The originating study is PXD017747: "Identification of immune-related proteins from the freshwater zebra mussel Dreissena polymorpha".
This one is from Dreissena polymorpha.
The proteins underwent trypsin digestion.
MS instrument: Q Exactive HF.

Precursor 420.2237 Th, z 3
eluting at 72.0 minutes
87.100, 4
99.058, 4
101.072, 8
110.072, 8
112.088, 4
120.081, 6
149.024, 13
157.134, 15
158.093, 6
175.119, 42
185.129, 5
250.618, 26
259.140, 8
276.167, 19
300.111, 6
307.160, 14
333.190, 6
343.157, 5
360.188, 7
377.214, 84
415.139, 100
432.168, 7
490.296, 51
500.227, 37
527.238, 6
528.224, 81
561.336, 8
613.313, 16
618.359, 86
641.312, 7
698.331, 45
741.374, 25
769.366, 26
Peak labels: 175.12: y1+; 276.17: y2+; 377.21: y3+; 490.30: y4+; 561.34: y5+; 618.36: y6+; 300.11: b2+; 415.14: b3+; 528.22: b4+; 641.31: b5+; 698.33: b6+; 769.37: b7+; 158.09: y1-NH3+; 259.14: y2-NH3+; 360.19: y3-NH3+; 500.23: a4+; 613.31: a5+; 741.37: a7+; 157.13: internal-AL-CO; 185.13: internal-AL; 112.09: imm. R-NH3
Candidate: C[Pyro-carbamidomethyl]RDIIGALTTR
Conf.: fair, 75%
Precursor neutral mass: 1257.649 Da